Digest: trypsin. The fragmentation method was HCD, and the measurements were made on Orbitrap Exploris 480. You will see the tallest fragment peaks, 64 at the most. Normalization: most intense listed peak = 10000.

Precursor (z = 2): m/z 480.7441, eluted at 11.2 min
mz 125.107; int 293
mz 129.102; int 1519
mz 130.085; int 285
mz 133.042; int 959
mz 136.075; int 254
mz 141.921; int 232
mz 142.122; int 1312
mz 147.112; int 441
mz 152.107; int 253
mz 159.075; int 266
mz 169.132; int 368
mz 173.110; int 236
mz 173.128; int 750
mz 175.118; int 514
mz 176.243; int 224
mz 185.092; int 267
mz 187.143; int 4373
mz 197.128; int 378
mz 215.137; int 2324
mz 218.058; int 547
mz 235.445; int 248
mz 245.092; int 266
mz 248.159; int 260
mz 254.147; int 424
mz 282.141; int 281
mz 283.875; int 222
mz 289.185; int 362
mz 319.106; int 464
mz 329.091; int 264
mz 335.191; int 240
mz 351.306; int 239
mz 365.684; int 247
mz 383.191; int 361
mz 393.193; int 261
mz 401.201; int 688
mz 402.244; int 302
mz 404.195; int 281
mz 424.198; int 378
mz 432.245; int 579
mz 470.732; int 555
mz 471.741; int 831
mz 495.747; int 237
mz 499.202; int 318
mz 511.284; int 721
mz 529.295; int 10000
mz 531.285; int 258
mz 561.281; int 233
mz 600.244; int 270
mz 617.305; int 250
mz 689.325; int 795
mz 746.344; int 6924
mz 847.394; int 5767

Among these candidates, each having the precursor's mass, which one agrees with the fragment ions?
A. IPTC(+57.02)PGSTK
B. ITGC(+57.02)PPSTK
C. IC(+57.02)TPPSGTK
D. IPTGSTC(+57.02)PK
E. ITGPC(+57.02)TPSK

Option B. Matched b and y ions stand at 5 for A, 10 for B, 4 for C, 4 for D and 7 for E.

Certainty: confident
Annotated peaks:
129.102	y1-H2O
130.085	y1-NH3
133.042	imm. C(cam)
147.112	y1
159.075	int(TG)
185.092	int(PS)
187.143	a2
197.128	b2-H2O
215.137	b2
218.058	int(GC(+57.02))
248.159	y2
254.147	b3-H2O
282.141	int(PPS)
319.106	int(TGC(+57.02))
335.191	y3
383.191	int(PPST)
424.198	y8++
432.245	y4
471.741	prec-H2O++
511.284	y5-H2O
529.295	y5
689.325	y6
746.344	y7
847.394	y8